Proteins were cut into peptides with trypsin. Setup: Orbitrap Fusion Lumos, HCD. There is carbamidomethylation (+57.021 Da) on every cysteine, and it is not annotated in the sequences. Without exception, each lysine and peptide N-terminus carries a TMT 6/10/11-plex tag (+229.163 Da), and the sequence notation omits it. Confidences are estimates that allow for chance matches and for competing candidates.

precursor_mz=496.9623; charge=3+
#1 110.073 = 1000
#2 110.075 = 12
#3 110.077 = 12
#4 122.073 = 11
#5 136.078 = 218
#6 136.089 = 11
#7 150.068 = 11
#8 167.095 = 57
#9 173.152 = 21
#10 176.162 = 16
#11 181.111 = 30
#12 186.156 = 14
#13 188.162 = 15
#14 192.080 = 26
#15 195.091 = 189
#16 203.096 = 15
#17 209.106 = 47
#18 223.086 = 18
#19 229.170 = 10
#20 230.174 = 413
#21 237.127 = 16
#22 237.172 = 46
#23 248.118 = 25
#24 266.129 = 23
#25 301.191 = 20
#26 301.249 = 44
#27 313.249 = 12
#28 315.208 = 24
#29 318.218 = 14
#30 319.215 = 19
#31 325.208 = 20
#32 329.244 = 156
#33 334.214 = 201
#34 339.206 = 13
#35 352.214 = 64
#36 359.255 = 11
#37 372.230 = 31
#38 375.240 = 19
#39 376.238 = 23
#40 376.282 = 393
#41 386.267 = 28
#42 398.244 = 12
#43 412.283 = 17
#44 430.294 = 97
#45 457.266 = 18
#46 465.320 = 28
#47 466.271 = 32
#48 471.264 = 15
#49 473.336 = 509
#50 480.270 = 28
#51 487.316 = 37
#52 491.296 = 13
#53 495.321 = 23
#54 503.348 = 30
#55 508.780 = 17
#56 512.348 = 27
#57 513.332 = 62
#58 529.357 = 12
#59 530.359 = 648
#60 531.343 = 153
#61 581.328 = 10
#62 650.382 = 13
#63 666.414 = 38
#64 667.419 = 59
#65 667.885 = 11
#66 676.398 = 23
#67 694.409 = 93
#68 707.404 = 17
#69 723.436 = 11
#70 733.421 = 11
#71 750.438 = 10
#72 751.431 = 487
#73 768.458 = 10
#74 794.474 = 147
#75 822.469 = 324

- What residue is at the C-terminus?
  Residue: lysine (K).

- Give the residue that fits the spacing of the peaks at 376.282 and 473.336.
  Observed difference: 97.054. Matching residue: proline (P). Residue mass: 97.053.

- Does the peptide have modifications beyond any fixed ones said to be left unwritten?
  No modifications to list.

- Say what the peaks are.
  110.073 is immonium H, 136.078 is immonium Y, 167.095 is internal HG-CO, 181.111 is internal AH-CO, 195.091 is internal HG, 209.106 is internal AH, 230.174 is cleaved tag, 237.172 is y_2++, 266.129 is internal GAH, 301.249 is a_1, 329.244 is b_1, 334.214 is y_4++, 359.255 is y_1-NH3, 376.282 is y_1, 398.244 is y_6++, 412.283 is b_2-H2O, 430.294 is b_2, 471.264 is b_7-H2O++, 473.336 is y_2, 480.270 is b_7++, 503.348 is a_3, 508.780 is b_8++, 512.348 is y_3-H2O, 513.332 is b_3-H2O, 530.359 is y_3, 531.343 is b_3, 666.414 is a_4, 667.419 is y_4, 676.398 is b_4-H2O, 694.409 is b_4, 723.436 is a_5, 733.421 is b_5-H2O, 751.431 is b_5, 794.474 is a_6, 822.469 is b_6

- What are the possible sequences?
    VTTYGAHGPK: very strong